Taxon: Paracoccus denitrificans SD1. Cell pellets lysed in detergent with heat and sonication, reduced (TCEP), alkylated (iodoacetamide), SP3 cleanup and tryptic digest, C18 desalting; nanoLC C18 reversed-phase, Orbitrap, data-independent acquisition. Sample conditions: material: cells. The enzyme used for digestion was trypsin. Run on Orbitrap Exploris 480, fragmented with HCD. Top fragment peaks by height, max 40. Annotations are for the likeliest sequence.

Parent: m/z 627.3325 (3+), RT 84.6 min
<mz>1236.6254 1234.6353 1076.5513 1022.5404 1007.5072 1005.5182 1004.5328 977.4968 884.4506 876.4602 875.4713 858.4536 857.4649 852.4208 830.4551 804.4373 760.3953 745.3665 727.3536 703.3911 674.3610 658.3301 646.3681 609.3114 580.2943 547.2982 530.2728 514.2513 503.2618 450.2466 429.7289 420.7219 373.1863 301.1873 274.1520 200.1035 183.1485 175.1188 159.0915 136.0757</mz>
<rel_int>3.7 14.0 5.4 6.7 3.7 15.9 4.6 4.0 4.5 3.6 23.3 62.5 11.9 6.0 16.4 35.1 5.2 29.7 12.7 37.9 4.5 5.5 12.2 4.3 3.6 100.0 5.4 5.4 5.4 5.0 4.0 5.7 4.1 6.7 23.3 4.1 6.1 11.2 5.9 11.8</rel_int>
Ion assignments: y(5) at 547.2982 | b(7) at 858.4536 | y(7) at 703.3911 | y(8) at 804.4373 | b(6) at 745.3665 | y(5)(2+) at 274.1520 | y(9) at 875.4713 | a(7) at 830.4551 | b(8) at 1005.5182 | b(11) at 1234.6353 | b(6)-H2O at 727.3536 | y(6) at 646.3681 | y(9)-H2O at 857.4649 | y(1) at 175.1188 | y(10) at 1022.5404 | b(7)-H2O(2+) at 420.7219 | b(5) at 658.3301 | b(9) at 1076.5513 | b(8)(2+) at 503.2618 | y(5)-NH3 at 530.2728 | y(4) at 450.2466 | y(10)-H2O at 1004.5328 | b(6)(2+) at 373.1863 | b(7)(2+) at 429.7289 | b(10)-H2O(2+) at 580.2943
Putative peptide: RQMIESIFATGVPFAGR 0.99
Modified residues: none | Chemical formula: C84H134N24O23S | Theoretical neutral mass: 1878.9774 Da | Intensity explained: 85% | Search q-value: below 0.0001 | Protein match: Inositol-1-monophosphatase (Pden_0707, A1AZX5)